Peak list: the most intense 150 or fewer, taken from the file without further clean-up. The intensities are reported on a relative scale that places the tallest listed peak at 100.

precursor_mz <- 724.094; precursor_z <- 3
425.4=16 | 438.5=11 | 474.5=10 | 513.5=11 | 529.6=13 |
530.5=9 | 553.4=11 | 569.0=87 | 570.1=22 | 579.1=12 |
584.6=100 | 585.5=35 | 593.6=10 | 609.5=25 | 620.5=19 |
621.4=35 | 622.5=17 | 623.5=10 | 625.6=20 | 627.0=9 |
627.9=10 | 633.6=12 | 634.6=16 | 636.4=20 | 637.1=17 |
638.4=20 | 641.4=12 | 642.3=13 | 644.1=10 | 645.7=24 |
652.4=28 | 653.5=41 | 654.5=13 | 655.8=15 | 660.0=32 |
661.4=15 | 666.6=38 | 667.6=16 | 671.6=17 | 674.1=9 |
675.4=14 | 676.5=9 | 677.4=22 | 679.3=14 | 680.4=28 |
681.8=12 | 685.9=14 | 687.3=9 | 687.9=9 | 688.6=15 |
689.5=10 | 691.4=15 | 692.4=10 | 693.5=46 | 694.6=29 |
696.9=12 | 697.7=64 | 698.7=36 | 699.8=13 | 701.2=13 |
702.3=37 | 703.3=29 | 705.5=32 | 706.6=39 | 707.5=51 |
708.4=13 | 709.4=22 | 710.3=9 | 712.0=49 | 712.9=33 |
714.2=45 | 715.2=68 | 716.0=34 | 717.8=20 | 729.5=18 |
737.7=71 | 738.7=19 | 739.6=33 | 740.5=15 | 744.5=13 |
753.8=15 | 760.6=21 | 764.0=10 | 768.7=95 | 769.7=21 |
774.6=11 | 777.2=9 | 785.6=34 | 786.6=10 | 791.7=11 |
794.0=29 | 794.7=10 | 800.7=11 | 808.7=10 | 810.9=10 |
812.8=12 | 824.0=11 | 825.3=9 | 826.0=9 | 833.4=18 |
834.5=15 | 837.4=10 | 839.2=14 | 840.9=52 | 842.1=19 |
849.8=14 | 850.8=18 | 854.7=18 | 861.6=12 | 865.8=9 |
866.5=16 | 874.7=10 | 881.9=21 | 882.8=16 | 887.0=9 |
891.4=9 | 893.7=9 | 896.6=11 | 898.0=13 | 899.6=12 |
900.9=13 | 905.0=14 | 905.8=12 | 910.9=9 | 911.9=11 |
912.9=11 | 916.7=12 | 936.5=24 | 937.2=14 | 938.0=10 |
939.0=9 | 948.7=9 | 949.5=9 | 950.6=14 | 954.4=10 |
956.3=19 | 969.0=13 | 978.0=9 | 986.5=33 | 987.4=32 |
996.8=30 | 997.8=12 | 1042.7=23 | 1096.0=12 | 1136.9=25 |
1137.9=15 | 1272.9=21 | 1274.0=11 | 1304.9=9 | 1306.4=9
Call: QAYQFVKPLVDIALPIVQK
How sure: 99%
Modified residues: none
Chemical formula: C104H168N24O26
Calculated mass: 2169.2562 Da
From protein: Rhodanese domain-containing protein (SELMODRAFT_98333, D8RPA3)
Residues: 27-45
Species: Selaginella moellendorffii
Observed mass: 2169.260 Da
Residues the ladder does not order: Q1-A2, P8-V10, P15-V17, Q18-K19
Peaks accounted for: {"584.6": "y5", "697.7": "y6 +L", "768.7": "y7 +A", "881.9": "y8 +I", "996.8": "y9 +D", "653.5": "y12(2+) +PLV", "717.8": "y13(2+) +K", "840.9": "y15(2+) +FV", "905.0": "y16(2+) +Q", "986.5": "y17(2+) +Y", "638.4": "b5", "865.8": "b7 +VK", "645.7": "b11(2+)", "702.3": "b12(2+) +I", "948.7": "b17(2+)", "737.7": "b13(2+) or b6", "585.5": "y5 iso1", "698.7": "y6 iso1", "769.7": "y7 iso1", "997.8": "y9 iso1"}

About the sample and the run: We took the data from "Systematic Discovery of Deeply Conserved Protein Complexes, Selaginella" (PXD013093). Source organism: Selaginella moellendorffii. Sample conditions: run type: fraction series; material: green tissue; extract: native protein extract, size exclusion chromatography; fraction: SEC fraction 12. The digestion used trypsin. Instrument | Orbitrap Fusion Lumos. Fragment tolerance: 0.5 m/z.